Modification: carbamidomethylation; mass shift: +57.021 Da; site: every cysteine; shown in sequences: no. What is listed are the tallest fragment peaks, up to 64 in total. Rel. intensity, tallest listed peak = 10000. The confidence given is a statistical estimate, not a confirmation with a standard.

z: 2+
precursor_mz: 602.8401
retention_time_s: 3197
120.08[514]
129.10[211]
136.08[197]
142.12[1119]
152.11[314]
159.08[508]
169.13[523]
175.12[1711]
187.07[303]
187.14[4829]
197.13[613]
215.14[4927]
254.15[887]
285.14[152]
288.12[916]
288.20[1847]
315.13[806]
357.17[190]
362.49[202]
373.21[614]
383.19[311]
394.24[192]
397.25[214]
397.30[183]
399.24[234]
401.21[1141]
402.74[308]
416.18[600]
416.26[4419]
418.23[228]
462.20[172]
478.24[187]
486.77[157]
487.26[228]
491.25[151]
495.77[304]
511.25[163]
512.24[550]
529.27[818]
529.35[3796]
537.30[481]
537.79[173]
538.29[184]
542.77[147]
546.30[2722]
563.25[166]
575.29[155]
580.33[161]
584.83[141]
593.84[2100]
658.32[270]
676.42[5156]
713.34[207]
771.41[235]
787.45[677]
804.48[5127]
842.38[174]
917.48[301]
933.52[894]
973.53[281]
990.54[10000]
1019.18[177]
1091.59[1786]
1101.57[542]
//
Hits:
1. LTGEQFIQLR: 99%
Chemical formula: C54H89N15O16; Theoretical neutral mass: 1203.6612 Da; Mass error: +3.7 ppm; Matched intensity: 90%; Protein's organism: Homo sapiens; Observed mass: 1203.666 Da; Order not shown by the fragments: none
What each peak is:
175.12  y1
288.20  y2
416.26  y3
529.35  y4
676.42  y5
804.48  y6
402.74  y6++
933.52  y7
990.54  y8
495.77  y8++
1091.59  y9
546.30  y9++
215.14  b2
401.21  b4
917.48  b8
399.24  y3-NH3
787.45  y6-NH3
486.77  y8-H2O++
487.26  y8-NH3++
537.30  y9-H2O++
537.79  y9-NH3++
197.13  b2-H2O
254.15  b3-H2O
383.19  b4-H2O
511.25  b5-H2O
512.24  b5-NH3
658.32  b6-H2O
771.41  b7-H2O
187.14  a2
373.21  a4
593.84  p-H2O++
159.08  int TG
187.07  int GE
288.12  int TGE
315.13  int GEQ
416.18  int TGEQ
462.20  int GEQF
120.08  imm(F)
538.29  y9-NH3++ isotope

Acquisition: The sample material stems from Homo sapiens. Spectra were acquired by HCD fragmentation.